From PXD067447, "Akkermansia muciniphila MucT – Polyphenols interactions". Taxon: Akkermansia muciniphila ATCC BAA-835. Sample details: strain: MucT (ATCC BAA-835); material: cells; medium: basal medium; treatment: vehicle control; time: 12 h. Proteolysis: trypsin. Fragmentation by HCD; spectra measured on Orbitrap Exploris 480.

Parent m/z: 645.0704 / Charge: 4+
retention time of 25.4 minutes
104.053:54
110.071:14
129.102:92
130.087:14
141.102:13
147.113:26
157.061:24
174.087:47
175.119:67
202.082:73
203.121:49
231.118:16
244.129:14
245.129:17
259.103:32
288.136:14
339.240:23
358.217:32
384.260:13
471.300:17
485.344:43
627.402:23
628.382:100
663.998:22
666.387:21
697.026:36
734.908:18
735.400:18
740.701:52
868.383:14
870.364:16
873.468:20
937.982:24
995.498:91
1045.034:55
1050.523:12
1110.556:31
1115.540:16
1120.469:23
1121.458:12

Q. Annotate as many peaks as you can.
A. 147.113 = y1 +K; 485.344 = y4 +PLK; 666.387 = y11 2+; 734.908 = y12 2+ +H; 873.468 = y14 2+ +NY; 937.982 = y15 2+ +E; 995.498 = y16 2+ +D; 663.998 = y16 3+; 1045.034 = y17 2+ +V; 697.026 = y17 3+; 1110.556 = y18 2+ +M; 740.701 = y18 3+; 202.082 = b2 +NS; 259.103 = b3 +G; 129.102 = y1-H2O; 130.087 = y1-NH3; 174.087 = a2; 203.121 = internal VM-CO; 231.118 = internal VM; 244.129 = internal SGV; 288.136 = internal GVM; 339.240 = internal PLK; 104.053 = immonium M; 110.071 = immonium H

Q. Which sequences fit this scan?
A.
1. NSGVMVDENYHFREPSMVPLKK (99%)

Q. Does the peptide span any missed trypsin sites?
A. After R13 and K21; 2 in total.

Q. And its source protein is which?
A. beta-N-acetylhexosaminidase (Amuc_1815, B2UN22), residues 658 to 679.

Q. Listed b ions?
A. b2 and b3.